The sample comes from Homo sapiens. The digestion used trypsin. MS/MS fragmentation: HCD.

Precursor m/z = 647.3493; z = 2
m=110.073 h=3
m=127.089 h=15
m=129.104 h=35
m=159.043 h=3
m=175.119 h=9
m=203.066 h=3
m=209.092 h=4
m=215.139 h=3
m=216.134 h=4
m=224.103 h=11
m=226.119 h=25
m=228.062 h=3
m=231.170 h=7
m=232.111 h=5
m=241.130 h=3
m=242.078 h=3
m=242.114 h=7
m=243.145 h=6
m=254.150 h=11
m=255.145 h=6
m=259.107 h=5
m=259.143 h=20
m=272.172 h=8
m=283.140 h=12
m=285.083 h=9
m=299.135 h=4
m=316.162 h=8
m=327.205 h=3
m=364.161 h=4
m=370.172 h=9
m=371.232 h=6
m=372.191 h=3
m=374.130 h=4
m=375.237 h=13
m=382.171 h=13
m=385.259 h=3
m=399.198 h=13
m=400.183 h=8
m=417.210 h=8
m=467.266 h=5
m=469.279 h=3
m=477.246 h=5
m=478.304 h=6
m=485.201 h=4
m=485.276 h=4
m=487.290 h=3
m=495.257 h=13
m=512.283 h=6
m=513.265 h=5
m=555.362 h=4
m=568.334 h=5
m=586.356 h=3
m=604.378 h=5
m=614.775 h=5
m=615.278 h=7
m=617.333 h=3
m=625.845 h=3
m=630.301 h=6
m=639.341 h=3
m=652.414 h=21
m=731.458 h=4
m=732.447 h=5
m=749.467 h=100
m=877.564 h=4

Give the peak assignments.
175.119 y1 +R | 272.172 y2 +P | 385.259 y3 +L | 555.362 y5 +GL | 652.414 y6 +P | 749.467 y7 +P | 375.237 y7 2+ | 877.564 y8 +K | 568.334 y11 2+ +SGN | 159.043 b1 +[Carbamyl]-D | 370.172 b7 2+ | 255.145 y2-NH3 | 732.447 y7-NH3 | 228.062 b2-H2O | 285.083 b3-H2O | 478.304 internal PPGLL

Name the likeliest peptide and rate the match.
[Carbamyl]-DSGNKPPGLLPR
Confidence: 0.99
Lower-ranked matches: none close